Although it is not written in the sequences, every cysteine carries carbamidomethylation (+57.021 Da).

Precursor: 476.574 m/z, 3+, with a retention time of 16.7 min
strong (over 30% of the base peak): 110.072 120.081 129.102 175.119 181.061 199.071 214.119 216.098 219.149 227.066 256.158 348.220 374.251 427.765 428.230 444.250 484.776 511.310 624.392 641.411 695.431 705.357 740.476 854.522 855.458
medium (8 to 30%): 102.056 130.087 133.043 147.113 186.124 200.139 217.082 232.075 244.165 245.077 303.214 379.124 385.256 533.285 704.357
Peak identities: 175.119 [y1+], 303.214 [y2+], 374.251 [y3+], 511.310 [y4+], 256.158 [y4++], 624.392 [y5+], 695.431 [y6+], 348.220 [y6++], 855.458 [y7+], 428.230 [y7++], 484.776 [y8++], 245.077 [b2+], 533.285 [y9-NH3++], 227.066 [b2-H2O+], 102.056 [a1+], 217.082 [a2+], 200.139 [internal AK], 216.098 [internal TN], 232.075 [internal CA], 110.072 [immonium H], 133.043 [immonium C(cam)]
Peptide: EDTNLCAIHAKR
How sure: confident, 99%
Alternative assignments: n/a
PTMs: only the fixed ones; Calculated mass: 1426.6987 Da; Intensity explained: 54%; Residues the ladder does not order: E1-D2, T3-N4

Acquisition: Biological source: Homo sapiens. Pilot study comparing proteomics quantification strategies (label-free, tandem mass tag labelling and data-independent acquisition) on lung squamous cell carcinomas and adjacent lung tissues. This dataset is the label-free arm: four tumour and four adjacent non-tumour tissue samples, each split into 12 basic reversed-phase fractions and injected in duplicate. Conditions of this sample: material: lung tissue; clinical group: lung squamous cell carcinoma tumor; method: label-free LC-MS/MS, Q Exactive, basic reversed-phase fractionation; fraction: bRPLC fraction 03. Fragmented by HCD.